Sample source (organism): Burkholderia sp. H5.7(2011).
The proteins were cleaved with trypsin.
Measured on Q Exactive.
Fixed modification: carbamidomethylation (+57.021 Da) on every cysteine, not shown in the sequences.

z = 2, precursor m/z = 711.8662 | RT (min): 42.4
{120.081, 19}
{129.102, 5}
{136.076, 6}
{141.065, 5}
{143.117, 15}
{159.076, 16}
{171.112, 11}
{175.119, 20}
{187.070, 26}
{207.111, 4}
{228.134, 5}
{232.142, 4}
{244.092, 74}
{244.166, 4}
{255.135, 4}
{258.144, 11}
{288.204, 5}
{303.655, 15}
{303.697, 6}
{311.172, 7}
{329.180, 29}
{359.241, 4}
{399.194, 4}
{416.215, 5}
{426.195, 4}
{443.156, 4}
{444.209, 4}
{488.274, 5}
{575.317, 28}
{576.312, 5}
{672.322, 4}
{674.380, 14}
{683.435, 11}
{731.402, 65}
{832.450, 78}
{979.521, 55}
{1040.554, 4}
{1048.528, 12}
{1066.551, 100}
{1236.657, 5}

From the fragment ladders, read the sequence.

Precursor m/z 711.8662, charge 2+, neutral mass 1421.718 Da.

From a start of water plus a proton (19.018), the y ions read from the C-terminal end:
y1 175.119: +156.101 = R
y2 288.204: +113.085 = L/I
y3 359.241: +71.037 = A
y4 488.274: +129.033 = E
y5 575.317: +87.043 = S
y6 674.380: +99.063 = V
y7 731.402: +57.022 = G
y8 832.450: +101.048 = T
y9 979.521: +147.071 = F
y10 1066.551: +87.030 = S
y12 1236.657: +170.106 = maybe A + V, or G + L/I; order not shown
The gap from the last y ion to the whole peptide (MH+) is 186.07, which corresponds to maybe W, or A + D, or E + G; order not shown

b ladder, starting at 1.007 for a proton, read from the N-terminus:
b? 187.070: +186.063 = maybe W, or A + D, or E + G; order not shown
b? 244.092: +57.022 = G
b? 444.209: +200.117 = maybe L/I + S, or T + V; order not shown

Between the cleavages of b 244.092 and y 1066.551, by the precursor mass: 113.09 = L/I

These steps get as far as [186.063]GLSFTGVSEALR, leaving the gaps open. I and L are not distinguished.

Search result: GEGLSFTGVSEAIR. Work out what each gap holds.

186.063 = GE (calculated 186.064)
Whole peptide: calculated 1421.715 Da, measured 1421.718.

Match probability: 0.99
Assignments:
mz,ion
1066.551,y10
832.450,y8
244.092,b3
731.402,y7
979.521,y9
575.317,y5
187.070,b2
175.119,y1
120.081,imm F
159.076,a2
143.117,GL-CO internal
674.380,y6
1048.528,y10-H2O
171.112,GL internal
258.144,GLS internal
1236.657,y12
416.215,a5
288.204,y2
488.274,y4
359.241,y3
444.209,b5
426.195,b5-H2O